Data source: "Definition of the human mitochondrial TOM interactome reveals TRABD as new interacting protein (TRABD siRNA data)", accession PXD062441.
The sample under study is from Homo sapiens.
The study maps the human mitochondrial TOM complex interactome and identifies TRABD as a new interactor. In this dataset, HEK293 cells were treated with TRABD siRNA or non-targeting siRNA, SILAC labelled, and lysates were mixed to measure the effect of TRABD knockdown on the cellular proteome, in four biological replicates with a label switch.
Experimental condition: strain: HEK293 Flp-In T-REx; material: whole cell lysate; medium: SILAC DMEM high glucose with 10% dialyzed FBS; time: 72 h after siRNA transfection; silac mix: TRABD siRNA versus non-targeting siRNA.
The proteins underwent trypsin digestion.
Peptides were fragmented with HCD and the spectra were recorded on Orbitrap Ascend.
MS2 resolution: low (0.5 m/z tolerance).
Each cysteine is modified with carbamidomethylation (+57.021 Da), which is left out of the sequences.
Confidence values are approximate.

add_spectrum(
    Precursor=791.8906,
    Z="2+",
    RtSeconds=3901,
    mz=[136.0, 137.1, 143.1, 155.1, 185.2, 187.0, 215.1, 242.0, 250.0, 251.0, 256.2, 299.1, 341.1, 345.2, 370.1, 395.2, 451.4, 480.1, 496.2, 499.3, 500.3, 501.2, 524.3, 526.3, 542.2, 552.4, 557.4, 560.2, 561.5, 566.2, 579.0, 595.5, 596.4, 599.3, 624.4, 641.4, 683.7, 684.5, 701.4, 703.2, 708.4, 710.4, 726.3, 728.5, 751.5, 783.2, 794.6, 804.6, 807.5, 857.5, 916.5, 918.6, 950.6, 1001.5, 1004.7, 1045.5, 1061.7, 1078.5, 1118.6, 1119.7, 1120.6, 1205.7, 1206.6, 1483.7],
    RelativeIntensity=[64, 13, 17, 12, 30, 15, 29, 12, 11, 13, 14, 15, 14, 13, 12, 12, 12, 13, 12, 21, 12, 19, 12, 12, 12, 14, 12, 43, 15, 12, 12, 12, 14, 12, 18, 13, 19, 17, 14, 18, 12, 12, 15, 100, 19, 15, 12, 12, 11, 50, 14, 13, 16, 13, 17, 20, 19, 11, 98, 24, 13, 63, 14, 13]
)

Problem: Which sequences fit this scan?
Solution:
- VDYSGGFEPFSVLR[+10.0083] (very strong)

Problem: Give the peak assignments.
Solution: 136.0 [immonium Y], 185.2 [y1], 215.1 [b2], 560.2 [y10²⁺], 710.4 [y6-H2O], 726.3 [b7], 728.5 [y6], 783.2 [p-H2O²⁺], 857.5 [y7], 1004.7 [y8], 1061.7 [y9], 1118.6 [y10], 1119.7 [y10+i], 1205.7 [y11], 1206.6 [y11+i], 1483.7 [y13]

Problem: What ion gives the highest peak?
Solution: m/z 728.5 is due to y6, that is, the last 6 residues (PFSVLR), charge 1+.

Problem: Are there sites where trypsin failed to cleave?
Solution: It has none.

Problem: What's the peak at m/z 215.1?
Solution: For m/z 215.1, the assignment is b2: the first 2 residues (VD), charge 1+.